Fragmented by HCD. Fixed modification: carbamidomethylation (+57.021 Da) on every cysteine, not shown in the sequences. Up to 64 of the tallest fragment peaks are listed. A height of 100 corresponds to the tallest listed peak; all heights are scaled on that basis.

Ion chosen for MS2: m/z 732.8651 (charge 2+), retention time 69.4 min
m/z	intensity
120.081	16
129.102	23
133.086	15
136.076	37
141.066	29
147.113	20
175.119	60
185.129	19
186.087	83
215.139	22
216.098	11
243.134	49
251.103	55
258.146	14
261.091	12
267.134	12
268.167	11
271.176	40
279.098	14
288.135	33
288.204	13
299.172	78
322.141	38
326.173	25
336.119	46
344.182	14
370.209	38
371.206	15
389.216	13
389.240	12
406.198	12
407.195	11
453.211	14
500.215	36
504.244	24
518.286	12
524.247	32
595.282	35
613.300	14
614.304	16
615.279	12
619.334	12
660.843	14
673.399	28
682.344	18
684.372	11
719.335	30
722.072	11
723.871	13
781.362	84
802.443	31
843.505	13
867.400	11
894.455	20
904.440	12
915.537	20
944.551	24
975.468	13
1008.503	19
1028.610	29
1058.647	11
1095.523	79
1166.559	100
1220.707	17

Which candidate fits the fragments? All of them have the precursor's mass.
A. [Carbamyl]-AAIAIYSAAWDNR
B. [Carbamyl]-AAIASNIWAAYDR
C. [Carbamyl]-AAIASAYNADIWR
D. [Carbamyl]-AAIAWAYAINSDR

Candidate B, [Carbamyl]-AAIASNIWAAYDR. Looking at matched b and y ions, we get 6 for A, 12 for B, 7 for C and 6 for D.

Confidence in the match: 0.99
What each peak is: 136.076 Imm-Y; 175.119 y1; 185.129 internal-AI; 186.087 b2; 251.103 internal-YD-CO; 271.176 a3; 279.098 internal-YD; 299.172 b3; 370.209 b4; 371.206 internal-IWA; 453.211 y3; 524.247 y4; 595.282 y5; 684.372 b7; 781.362 y6; 894.455 y7; 1095.523 y9; 1166.559 y10